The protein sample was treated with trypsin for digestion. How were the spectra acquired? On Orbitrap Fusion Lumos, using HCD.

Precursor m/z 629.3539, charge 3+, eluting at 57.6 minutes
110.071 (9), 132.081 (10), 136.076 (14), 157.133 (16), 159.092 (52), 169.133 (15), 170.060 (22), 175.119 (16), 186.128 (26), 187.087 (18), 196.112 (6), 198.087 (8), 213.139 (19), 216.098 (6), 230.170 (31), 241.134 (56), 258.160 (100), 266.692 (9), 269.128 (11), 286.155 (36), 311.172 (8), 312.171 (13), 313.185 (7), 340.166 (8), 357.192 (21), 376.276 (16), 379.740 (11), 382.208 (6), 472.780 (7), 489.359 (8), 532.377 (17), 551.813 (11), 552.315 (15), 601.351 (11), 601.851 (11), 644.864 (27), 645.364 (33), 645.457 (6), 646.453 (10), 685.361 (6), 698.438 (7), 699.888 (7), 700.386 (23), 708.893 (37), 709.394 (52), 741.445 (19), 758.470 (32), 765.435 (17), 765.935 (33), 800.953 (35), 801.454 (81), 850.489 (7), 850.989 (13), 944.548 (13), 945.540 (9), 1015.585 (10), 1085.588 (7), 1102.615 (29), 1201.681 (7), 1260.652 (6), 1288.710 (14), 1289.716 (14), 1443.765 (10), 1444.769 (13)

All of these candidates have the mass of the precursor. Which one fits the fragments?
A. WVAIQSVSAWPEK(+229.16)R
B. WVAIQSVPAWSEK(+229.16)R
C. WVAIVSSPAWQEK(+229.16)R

A

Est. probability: 99%
Assigned peaks: 175.119 (y1), 532.377 (y2), 266.692 (y2^2), 758.470 (y4), 379.740 (y4^2), 944.548 (y5), 472.780 (y5^2), 1015.585 (y6), 1102.615 (y7), 551.813 (y7^2), 1201.681 (y8), 601.351 (y8^2), 1288.710 (y9), 644.864 (y9^2), 708.893 (y10^2), 765.435 (y11^2), 800.953 (y12^2), 850.489 (y13^2), 286.155 (b2), 357.192 (b3), 685.361 (b6), 741.445 (y4-NH3), 1085.588 (y7-NH3), 699.888 (y10-H2O^2), 700.386 (y10-NH3^2), 258.160 (a2), 198.087 (int QS-H2O), 216.098 (int QS), 313.185 (int AIQ), 159.092 (Imm-W), 230.170 (whole tag), 552.315 (y7^2 iso1), 601.851 (y8^2 iso1), 645.364 (y9^2 iso1), 709.394 (y10^2 iso1), 850.989 (y13^2 iso1), 1289.716 (y9 iso1)